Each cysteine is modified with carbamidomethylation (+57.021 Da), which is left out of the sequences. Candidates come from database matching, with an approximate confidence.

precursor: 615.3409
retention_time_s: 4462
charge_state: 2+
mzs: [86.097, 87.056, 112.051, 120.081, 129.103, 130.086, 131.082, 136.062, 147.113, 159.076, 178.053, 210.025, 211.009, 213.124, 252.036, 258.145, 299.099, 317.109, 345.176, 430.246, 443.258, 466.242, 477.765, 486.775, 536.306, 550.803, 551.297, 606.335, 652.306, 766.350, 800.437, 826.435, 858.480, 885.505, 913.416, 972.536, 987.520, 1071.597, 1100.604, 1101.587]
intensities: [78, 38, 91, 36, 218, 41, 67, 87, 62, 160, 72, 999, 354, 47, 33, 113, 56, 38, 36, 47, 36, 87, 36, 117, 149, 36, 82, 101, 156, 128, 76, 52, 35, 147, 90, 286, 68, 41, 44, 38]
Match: SAVSGGGRKPWK, 90%
Modifications: none
Matched intensity: 39%
Cleavages seen: 5 of 11
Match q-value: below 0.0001
Organism: Staphylococcus aureus
Identified fragments: 147.113 is y1 | 430.246 is y3 | 885.505 is y8 | 443.258 is y8(2+) | 972.536 is y9 | 486.775 is y9(2+) | 1071.597 is y10 | 536.306 is y10(2+) | 159.076 is b2 | 258.145 is b3 | 345.176 is b4 | 800.437 is b9 | 129.103 is y1-H2O | 130.086 is y1-NH3 | 477.765 is y9-H2O(2+) | 131.082 is a2 | 606.335 is precursor-H2O(2+)

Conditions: Sample source (organism): Staphylococcus aureus. Sample details: material: cytoplasmic proteins; method: label-free nanoLC-MS/MS. Protein cleavage by trypsin.